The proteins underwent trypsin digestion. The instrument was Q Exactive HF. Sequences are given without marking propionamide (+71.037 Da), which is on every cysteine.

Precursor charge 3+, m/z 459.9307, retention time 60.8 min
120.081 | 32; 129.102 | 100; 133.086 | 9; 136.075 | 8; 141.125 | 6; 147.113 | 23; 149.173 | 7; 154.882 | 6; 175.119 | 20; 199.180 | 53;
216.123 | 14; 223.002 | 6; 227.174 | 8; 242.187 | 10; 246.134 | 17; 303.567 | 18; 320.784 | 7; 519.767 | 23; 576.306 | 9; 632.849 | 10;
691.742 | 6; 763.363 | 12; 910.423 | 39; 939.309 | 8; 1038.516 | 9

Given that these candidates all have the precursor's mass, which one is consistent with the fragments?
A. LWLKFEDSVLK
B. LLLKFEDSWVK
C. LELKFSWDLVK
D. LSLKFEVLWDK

B = LLLKFEDSWVK.

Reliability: 99%
Peak identities:
120.081,imm(F)
129.102,y1-H2O
147.113,y1
199.180,a2
227.174,b2
242.187,internal LK
519.767,y8 2+
576.306,y9 2+
632.849,y10 2+
763.363,y6
910.423,y7
1038.516,y8